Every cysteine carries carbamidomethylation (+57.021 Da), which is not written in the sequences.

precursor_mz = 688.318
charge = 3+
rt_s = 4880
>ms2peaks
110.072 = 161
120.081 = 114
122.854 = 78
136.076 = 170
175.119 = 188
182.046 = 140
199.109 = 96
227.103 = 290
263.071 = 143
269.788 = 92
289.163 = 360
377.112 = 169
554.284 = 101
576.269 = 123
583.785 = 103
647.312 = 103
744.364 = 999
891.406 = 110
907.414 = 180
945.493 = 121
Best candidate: DM(ox)NLTLEPEIM(ox)PAATDNR (probable)
Mods: oxidation on M2 and oxidation on M11
Calculated mass: 2061.9347 Da
Backbone bonds with an ion: 8 of 17
Species: Homo sapiens
Residues whose order the peaks leave open: D1-M2, L4-I10, A14-D16
Annotation: 175.119 is y1, 199.109 is internal EP-CO, 227.103 is internal EP, 263.071 is b2, 289.163 is y2, 377.112 is b3, 576.269 is y5, 647.312 is y6, 744.364 is y7, 891.406 is y8

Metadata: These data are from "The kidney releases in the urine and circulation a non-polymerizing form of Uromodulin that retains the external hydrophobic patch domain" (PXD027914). Species: Homo sapiens. Sample details: material: urine; method: Orbitrap Exploris 480, FAIMS 3 compensation voltages, 180 min gradient. For digestion, trypsin was used. The experiment used HCD for fragmentation.